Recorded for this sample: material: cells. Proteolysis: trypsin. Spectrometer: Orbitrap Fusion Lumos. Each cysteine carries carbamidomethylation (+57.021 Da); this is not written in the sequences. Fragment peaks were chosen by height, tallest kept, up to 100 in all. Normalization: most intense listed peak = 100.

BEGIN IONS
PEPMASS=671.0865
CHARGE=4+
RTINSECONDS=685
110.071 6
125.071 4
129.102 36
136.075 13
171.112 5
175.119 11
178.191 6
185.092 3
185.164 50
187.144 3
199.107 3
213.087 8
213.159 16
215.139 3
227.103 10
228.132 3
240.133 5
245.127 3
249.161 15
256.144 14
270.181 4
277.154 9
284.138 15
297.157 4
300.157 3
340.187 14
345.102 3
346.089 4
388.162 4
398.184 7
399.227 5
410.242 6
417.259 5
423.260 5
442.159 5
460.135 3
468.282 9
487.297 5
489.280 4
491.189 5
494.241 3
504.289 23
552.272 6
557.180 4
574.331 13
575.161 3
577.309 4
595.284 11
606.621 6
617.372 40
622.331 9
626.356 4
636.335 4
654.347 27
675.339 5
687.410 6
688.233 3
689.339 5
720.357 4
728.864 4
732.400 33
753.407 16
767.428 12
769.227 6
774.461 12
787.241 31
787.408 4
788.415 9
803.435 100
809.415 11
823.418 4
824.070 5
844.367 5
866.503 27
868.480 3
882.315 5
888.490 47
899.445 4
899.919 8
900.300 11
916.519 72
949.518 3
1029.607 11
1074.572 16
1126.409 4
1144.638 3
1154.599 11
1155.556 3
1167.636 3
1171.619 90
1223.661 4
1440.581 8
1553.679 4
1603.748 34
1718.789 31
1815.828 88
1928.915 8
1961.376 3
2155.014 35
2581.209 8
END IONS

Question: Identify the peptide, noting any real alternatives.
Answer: VLGEKPELPDGGDDDDIIADISNRK, high

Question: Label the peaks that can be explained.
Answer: 803.435 -> y7, 1815.828 -> y17, 916.519 -> y8, 185.164 -> a2, 617.372 -> y5, 129.102 -> y1-H2O, 2155.014 -> y20, 1603.748 -> y15, 732.400 -> y6, 1718.789 -> y16, 866.503 -> b8, 504.289 -> y4, 213.159 -> b2, 753.407 -> b7, 340.187 -> int. PEL, 1029.607 -> y9, 227.103 -> int. PE, 468.282 -> int. KPEL, 899.919 -> y17-NH3++, 1928.915 -> y18, 213.087 -> int. PD, 417.259 -> y3, 171.112 -> int. LG, 399.227 -> b4, 442.159 -> int. PDGGD, 270.181 -> b3, 557.180 -> int. PDGGDD, 346.089 -> int. DDD, 185.092 -> int. PD-CO, 199.107 -> int. PE-CO, 300.157 -> int. LGE, 1144.638 -> y10, 345.102 -> int. DGGD

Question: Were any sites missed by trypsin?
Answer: No cut occurred after R24, so the count is 1.

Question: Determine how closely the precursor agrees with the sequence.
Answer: The mass error is -0.8 ppm, as the calculated m/z is 671.0871.

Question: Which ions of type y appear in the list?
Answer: y3, y4, y5, y6, y7, y8, y9, y10, y15, y16, y17, y18 and y20.

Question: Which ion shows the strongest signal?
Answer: m/z 803.435, ion y7, the last 7 residues (ADISNRK), charge 1+.